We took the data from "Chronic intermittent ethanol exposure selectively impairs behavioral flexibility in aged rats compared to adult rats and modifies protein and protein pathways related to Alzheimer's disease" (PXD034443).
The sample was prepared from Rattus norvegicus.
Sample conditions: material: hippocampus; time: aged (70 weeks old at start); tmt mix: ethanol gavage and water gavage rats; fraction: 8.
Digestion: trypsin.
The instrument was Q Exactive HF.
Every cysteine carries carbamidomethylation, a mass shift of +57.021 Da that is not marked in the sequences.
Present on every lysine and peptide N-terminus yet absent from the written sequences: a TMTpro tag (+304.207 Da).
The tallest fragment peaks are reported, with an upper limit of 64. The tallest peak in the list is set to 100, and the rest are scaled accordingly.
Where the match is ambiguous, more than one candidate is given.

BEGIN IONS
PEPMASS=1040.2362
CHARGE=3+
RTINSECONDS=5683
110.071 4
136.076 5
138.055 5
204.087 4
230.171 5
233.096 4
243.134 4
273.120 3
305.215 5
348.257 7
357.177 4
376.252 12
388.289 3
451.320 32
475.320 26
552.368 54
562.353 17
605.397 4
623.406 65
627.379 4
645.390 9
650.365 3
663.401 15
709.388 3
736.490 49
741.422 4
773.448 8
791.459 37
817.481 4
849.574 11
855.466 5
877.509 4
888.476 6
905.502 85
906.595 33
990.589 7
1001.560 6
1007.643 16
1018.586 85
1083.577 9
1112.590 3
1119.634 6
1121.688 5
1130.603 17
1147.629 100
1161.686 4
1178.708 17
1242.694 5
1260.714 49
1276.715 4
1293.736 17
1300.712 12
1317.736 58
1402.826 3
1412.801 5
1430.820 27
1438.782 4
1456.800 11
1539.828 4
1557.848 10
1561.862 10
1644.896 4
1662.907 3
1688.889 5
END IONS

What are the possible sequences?
AVSTQNLELGLMTYDGNTGLLATK - 99%

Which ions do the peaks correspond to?
1147.63 = b8, 1018.59 = b7, 905.50 = b6, 623.41 = y3, 1317.74 = b10, 552.37 = y2, 736.49 = y4, 1260.71 = b9, 791.46 = b5, 906.60 = y6, 451.32 = y1, 1430.82 = b11, 475.32 = b2, 1293.74 = y10, 1130.60 = b8-NH3, 1178.71 = y9, 562.35 = b3, 1007.64 = y7, 663.40 = b4, 1300.71 = b10-NH3, 376.25 = b1, 1456.80 = y11, 849.57 = y5, 1557.85 = y12, 1561.86 = b12, 645.39 = b4-H2O, 773.45 = b5-H2O, 348.26 = a1, 990.59 = a7, 1001.56 = b7-NH3, 1119.63 = a8, 888.48 = b6-NH3, 1412.80 = b11-H2O, 1242.69 = b9-H2O, 1688.89 = y13, 1121.69 = y8, 136.08 = Y immonium, 305.22 = intact tag, 1539.83 = y12-H2O, 1438.78 = y11-H2O, 243.13 = int LE, 357.18 = int NLE, 605.40 = y3-H2O, 1644.90 = b13-H2O, 1161.69 = y9-NH3, 233.10 = int MT, 1276.72 = y10-NH3, 877.51 = a6, 1402.83 = a11, 1662.91 = b13, 273.12 = int GNT